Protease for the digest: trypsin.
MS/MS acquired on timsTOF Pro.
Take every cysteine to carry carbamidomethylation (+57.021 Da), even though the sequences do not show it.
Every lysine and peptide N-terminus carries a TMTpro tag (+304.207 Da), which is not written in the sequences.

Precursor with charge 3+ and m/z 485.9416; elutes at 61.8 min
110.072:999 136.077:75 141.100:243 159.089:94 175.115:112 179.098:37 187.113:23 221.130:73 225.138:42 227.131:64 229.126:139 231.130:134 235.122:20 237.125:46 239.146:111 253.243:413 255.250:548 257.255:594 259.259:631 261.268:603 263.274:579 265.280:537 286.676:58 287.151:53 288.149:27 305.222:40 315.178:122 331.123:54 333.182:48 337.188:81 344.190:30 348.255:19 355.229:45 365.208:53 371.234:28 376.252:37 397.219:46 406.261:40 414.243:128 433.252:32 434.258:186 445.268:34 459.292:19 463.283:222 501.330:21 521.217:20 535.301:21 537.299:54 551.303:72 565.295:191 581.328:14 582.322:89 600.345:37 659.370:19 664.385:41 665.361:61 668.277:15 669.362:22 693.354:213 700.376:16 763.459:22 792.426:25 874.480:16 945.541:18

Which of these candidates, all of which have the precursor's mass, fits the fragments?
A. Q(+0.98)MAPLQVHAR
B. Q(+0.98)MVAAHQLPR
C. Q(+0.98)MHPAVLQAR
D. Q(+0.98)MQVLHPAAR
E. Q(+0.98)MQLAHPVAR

D, Q(+0.98)MQVLHPAAR. Match counts for b and y ions: 2 for A, 2 for B, 2 for C, 8 for D and 4 for E.

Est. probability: 99%
Annotation:
110.072 imm. H
229.126 y2-NH3
397.219 y4-NH3
406.261 a1
414.243 y4
434.258 b1
537.299 a2
551.303 y5
565.295 b2
664.385 y6
665.361 a3
693.354 b3
763.459 y7
792.426 b4
874.480 y8-NH3